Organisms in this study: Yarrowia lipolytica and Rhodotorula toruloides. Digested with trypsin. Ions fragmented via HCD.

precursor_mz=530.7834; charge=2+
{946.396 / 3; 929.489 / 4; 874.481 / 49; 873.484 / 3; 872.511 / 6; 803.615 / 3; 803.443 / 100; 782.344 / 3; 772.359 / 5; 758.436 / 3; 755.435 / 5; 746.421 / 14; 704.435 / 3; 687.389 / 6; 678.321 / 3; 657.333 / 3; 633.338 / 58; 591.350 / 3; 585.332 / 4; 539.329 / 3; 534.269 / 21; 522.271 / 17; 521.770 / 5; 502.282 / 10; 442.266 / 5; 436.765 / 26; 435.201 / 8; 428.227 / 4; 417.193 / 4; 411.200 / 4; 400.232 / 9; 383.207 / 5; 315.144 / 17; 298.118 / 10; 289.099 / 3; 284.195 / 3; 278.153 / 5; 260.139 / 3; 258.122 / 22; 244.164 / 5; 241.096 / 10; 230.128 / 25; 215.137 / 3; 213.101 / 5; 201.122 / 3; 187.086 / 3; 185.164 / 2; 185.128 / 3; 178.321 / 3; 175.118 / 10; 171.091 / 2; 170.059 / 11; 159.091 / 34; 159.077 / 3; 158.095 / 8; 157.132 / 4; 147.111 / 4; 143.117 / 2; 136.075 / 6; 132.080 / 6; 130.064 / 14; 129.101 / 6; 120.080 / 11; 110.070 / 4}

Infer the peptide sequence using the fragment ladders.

With a charge of 2+, the precursor at m/z 530.7834 amounts to 1059.552 Da as a neutral molecule.

From a start of water plus a proton (19.018), the y ions read from the C-terminal end:
y1 175.118: +156.100 = R
y3 435.201: +260.083 = possibly E + M (order not shown)
y4 534.269: +99.068 = V
y5 633.338: +99.069 = V
y6 746.421: +113.083 = L/I
y7 803.443: +57.022 = G
y8 874.481: +71.038 = A
Final y -> MH+: 186.08 = W

Beginning at a proton (1.007), read the b ions from the N-terminus:
b2 258.122: +257.115 = possibly A + W, or E + Q (order not shown)
b3 315.144: +57.022 = G
b4 428.227: +113.083 = L/I

Partial sequence: WAGLVV[260.083]R. L = Leu or Ile.

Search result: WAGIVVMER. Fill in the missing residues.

ME weighs 260.083, for the gap of 260.083.
The whole peptide comes to 1059.554 Da, against 1059.552 measured.

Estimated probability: 99%
What each peak is: 175.118 (y1) | 435.201 (y3) | 534.269 (y4) | 633.338 (y5) | 746.421 (y6) | 803.443 (y7) | 874.481 (y8) | 258.122 (b2) | 315.144 (b3) | 428.227 (b4) | 417.193 (y3-H2O) | 230.128 (a2) | 400.232 (a4) | 522.271 (parent-NH3^2) | 159.091 (W immonium)